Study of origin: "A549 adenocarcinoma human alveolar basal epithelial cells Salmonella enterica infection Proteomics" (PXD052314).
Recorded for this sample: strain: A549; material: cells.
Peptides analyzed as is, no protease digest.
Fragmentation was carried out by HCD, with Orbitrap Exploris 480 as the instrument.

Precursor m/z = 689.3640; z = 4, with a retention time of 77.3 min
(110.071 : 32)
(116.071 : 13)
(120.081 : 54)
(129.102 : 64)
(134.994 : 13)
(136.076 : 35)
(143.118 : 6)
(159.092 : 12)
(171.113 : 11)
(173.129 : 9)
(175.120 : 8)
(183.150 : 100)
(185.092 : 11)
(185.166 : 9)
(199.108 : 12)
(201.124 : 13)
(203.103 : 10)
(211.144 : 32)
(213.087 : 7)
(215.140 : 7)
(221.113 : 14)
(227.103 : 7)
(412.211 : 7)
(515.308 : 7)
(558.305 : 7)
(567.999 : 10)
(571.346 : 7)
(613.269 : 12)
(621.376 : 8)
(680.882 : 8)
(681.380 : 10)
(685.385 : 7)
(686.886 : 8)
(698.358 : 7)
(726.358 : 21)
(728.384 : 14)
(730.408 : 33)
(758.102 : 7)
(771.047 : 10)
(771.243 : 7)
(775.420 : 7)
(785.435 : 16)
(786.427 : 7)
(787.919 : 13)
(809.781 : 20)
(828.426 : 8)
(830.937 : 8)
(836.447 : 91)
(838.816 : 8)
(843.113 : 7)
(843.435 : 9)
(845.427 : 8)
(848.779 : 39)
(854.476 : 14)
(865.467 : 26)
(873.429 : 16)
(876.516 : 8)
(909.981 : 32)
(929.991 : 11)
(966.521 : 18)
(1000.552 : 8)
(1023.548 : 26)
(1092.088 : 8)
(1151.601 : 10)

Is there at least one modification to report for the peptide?
None.

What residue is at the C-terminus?
That is arginine (R).

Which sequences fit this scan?
PLPTYHNLFPDSMTATQLLVPSRR (firm)

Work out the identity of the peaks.
110.07 immonium H | 120.08 immonium F | 136.08 immonium Y | 171.11 PT-CO internal | 175.12 y1 | 183.15 a2 | 185.09 PS internal | 199.11 PT internal | 211.14 b2 | 213.09 PD internal | 412.21 b7^2 | 515.31 y4 | 621.38 y11^2 | 686.89 y12^2 | 726.36 PTYHNL internal | 728.38 y19^3 | 730.41 y13^2 | 787.92 y14^2 | 836.45 y15^2 | 848.78 y22^3 | 909.98 y16^2 | 966.52 y17^2 | 1023.55 y18^2 | 1092.09 y19^2